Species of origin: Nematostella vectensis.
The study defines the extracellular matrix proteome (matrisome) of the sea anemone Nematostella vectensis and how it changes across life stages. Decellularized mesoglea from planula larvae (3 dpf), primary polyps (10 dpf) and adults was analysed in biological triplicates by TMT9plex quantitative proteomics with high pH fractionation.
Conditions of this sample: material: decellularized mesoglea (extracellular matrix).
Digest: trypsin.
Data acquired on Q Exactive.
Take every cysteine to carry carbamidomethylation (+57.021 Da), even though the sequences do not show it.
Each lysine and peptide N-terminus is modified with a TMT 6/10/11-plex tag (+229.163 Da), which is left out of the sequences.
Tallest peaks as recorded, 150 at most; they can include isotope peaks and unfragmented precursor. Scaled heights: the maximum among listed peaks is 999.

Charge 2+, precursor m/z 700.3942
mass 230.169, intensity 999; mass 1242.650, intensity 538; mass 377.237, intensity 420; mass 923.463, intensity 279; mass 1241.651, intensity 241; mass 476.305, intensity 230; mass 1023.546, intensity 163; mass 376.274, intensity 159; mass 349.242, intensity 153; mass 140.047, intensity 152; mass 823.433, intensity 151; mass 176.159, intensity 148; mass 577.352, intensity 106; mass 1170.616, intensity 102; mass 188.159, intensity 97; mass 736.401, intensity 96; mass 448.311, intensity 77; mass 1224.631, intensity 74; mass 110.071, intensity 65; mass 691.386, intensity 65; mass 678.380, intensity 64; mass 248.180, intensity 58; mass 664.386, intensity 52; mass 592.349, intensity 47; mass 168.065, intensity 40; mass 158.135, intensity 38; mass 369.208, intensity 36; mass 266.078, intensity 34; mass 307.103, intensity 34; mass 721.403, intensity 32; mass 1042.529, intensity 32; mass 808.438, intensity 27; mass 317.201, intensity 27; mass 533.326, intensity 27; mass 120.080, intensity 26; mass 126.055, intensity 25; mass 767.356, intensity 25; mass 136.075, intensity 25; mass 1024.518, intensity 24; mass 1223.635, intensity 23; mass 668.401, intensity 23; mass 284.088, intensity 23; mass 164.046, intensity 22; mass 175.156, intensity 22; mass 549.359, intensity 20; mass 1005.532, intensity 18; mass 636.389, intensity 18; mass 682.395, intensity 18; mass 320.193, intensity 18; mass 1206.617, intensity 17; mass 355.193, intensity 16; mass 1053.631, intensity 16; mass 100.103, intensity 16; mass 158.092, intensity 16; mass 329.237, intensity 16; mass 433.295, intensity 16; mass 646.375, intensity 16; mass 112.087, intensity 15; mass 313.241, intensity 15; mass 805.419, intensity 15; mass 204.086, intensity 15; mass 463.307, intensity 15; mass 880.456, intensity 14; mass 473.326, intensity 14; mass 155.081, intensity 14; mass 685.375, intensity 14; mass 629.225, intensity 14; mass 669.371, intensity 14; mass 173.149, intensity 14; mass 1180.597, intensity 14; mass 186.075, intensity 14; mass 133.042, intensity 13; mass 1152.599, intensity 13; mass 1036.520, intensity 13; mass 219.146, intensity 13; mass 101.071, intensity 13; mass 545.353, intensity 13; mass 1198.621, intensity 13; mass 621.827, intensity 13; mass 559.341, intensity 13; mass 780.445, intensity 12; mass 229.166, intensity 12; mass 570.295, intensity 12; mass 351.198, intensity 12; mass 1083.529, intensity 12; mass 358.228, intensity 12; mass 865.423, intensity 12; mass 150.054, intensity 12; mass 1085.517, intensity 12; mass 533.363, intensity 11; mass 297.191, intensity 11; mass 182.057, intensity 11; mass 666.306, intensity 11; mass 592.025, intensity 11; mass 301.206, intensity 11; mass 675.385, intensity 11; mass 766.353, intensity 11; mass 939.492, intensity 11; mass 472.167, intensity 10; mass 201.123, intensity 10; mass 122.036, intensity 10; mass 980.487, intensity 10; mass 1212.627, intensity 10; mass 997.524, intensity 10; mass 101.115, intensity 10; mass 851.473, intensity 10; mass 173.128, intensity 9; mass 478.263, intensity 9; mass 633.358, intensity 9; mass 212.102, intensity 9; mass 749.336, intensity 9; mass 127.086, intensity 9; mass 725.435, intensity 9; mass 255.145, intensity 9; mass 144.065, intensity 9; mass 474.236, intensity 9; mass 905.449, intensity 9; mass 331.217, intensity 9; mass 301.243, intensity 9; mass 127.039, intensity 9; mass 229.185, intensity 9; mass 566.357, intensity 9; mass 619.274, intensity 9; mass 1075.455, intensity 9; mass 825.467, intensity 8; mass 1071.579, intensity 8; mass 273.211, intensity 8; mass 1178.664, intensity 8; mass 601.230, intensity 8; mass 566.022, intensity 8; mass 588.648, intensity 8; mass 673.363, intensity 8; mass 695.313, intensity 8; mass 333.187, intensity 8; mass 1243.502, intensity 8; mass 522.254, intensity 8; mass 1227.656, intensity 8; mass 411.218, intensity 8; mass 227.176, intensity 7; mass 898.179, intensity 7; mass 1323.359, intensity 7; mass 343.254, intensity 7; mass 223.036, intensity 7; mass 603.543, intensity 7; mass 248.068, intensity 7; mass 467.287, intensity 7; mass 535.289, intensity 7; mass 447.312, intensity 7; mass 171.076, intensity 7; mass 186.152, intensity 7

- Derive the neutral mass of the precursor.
  Neutral mass: 1398.774 Da; formula: (m/z − 1.00728) × 2.

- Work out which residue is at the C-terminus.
  K (lysine).

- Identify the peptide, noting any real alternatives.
  FVTSGSDTK, 0.99

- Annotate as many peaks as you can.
  120.08 = F immonium, 230.17 = whole tag, 349.24 = a1, 376.27 = y1, 377.24 = b1, 448.31 = a2, 476.31 = b2, 549.36 = a3, 559.34 = b3-H2O, 577.35 = b3, 592.35 = y3, 636.39 = a4, 646.38 = b4-H2O, 664.39 = b4, 691.39 = parent-H2O^2, 721.40 = b5, 736.40 = y5, 780.45 = a6, 805.42 = y6-H2O, 808.44 = b6, 823.43 = y6, 905.45 = b7-H2O, 923.46 = b7, 1005.53 = y8-H2O, 1023.55 = y8, 1024.52 = b8

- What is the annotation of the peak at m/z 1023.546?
  At m/z 1023.546: y8, corresponding to the last 8 residues (VTSGSDTK), charge 1+.

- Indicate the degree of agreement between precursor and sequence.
  We calculate m/z 700.3953, so the error is -1.6 ppm.

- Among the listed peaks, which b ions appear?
  b1, b2, b3, b4, b5, b6, b7 and b8.

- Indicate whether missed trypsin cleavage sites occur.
  It has none.